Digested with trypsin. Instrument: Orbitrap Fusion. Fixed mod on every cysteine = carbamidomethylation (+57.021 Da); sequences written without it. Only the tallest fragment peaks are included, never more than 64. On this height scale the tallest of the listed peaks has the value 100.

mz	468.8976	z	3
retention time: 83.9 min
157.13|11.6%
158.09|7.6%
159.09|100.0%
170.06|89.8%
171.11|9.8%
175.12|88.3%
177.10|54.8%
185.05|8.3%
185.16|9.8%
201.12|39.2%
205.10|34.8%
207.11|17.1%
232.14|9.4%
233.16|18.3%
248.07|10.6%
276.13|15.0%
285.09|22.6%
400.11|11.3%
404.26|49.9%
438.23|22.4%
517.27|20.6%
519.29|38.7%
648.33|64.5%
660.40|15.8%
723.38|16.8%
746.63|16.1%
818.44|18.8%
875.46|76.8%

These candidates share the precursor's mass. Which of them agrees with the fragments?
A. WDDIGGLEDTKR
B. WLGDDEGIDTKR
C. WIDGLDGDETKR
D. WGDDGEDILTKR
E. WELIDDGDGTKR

The answer is A. Matched b and y fragment ions: 7 for A, 4 for B, 3 for C, 2 for D and 2 for E.

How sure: firm, 99%
Peak assignments: 158.09: y1-17 | 159.09: immonium W | 171.11: int IG | 175.12: y1 | 404.26: y3 | 438.23: y8^2 | 519.29: y4 | 648.33: y5 | 818.44: y7 | 875.46: y8